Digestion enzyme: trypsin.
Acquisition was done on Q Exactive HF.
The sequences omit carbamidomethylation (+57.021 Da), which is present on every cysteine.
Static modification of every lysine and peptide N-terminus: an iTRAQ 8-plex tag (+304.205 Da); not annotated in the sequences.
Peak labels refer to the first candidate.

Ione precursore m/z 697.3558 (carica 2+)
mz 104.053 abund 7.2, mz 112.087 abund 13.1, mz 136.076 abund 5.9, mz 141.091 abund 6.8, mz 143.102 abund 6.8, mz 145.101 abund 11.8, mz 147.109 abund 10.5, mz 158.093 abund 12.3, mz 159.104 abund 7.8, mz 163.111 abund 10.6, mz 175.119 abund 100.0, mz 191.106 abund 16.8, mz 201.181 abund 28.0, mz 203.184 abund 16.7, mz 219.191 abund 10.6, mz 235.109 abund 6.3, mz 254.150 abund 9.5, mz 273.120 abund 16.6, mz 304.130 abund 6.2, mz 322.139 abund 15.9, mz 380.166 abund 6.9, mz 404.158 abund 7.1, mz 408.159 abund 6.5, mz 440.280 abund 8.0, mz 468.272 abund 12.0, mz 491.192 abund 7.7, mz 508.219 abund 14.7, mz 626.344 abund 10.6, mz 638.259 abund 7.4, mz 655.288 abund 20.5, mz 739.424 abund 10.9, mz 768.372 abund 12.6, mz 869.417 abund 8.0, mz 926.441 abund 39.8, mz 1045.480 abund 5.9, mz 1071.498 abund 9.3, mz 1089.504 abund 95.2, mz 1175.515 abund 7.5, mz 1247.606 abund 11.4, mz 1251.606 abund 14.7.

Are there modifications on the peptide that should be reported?
No modifications to list.

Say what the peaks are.
M immonium 104.053; R-NH3 immonium 112.087; Y immonium 136.076; y1-NH3 158.093; y1 175.119; FS internal 235.109; y2-NH3 273.120; y3-NH3 404.158; a1 440.280; b1 468.272; y4-NH3 491.192; y4 508.219; b3 626.344; y5-NH3 638.259; y5 655.288; b4 739.424; y6 768.372; y7 869.417; y8 926.441

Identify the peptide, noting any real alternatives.
YGTLFSMDR (high, 99%)

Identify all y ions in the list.
y1, y4, y5, y6, y7 and y8.